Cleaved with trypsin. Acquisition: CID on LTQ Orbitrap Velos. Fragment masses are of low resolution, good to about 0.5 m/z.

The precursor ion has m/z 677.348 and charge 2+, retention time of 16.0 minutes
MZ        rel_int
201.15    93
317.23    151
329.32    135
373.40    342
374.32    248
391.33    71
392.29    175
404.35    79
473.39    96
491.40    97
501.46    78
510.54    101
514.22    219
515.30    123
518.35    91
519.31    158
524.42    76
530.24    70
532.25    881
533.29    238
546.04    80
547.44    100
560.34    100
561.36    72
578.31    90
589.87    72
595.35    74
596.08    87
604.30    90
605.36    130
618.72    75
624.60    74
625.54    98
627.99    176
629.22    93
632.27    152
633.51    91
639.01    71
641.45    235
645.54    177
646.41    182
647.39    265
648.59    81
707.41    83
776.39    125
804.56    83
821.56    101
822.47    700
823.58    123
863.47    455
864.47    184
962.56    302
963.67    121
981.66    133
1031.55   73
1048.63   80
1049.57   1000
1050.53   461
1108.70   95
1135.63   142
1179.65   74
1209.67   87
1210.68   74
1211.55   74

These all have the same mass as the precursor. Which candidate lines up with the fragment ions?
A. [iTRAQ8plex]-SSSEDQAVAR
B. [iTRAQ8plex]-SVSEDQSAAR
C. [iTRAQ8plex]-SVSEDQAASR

Result: B, [iTRAQ8plex]-SVSEDQSAAR.

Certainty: 99%
Assignments:
  317.23 y3
  392.29 b1
  404.35 y4
  473.39 b2-H2O
  491.40 b2
  532.25 y5
  533.29 y5 isotope
  560.34 b3-H2O
  578.31 b3
  647.39 y6
  707.41 b4
  776.39 y7
  822.47 b5
  823.58 b5 isotope
  863.47 y8
  864.47 y8 isotope
  962.56 y9
  963.67 y9 isotope
  1108.70 b8
  1179.65 b9